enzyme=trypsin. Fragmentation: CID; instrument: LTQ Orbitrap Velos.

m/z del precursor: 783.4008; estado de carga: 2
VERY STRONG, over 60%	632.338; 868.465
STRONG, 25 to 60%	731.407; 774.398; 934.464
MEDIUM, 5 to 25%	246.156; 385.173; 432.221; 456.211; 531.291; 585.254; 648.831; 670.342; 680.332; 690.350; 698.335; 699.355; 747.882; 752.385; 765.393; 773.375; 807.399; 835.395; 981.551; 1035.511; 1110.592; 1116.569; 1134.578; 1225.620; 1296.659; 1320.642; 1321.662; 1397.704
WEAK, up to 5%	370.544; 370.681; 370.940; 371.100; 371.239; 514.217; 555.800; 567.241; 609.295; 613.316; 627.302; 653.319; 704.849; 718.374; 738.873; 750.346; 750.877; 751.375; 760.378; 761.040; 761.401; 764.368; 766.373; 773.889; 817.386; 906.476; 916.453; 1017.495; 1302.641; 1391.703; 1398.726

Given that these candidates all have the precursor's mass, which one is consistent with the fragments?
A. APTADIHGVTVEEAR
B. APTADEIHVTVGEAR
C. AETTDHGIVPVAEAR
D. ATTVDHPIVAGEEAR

Candidate B: APTADEIHVTVGEAR. Tally of matched b and y ions: 13 for A, 24 for B, 4 for C and 4 for D.

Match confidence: 0.99
Fragment assignments: [(868.465, "y(8)+"), (632.338, "y(6)+"), (731.407, "y(7)+"), (934.464, "b(9)+"), (774.398, "parent-H2O++"), (981.551, "y(9)+"), (747.882, "y(14)++"), (690.350, "y(13)-H2O++"), (699.355, "y(13)++"), (835.395, "b(8)+"), (1110.592, "y(10)+"), (1320.642, "b(13)+"), (432.221, "y(4)+"), (1225.620, "y(11)+"), (648.831, "y(12)++"), (1134.578, "b(11)+"), (698.335, "b(7)+"), (385.173, "int(PTAD)"), (531.291, "y(5)+"), (585.254, "b(6)+"), (1116.569, "b(11)-H2O+"), (670.342, "a(7)+"), (1397.704, "y(13)+"), (456.211, "b(5)+"), (1035.511, "b(10)+"), (246.156, "y(2)+"), (1296.659, "y(12)+"), (807.399, "a(8)+"), (680.332, "b(7)-H2O+"), (613.316, "y(11)++"), (906.476, "a(9)+"), (916.453, "b(9)-H2O+"), (567.241, "b(6)-H2O+"), (1017.495, "b(10)-H2O+"), (514.217, "int(PTADE)"), (817.386, "b(8)-H2O+"), (555.800, "y(10)++"), (627.302, "int(PTADEI)"), (1302.641, "b(13)-H2O+"), (738.873, "y(14)-H2O++")]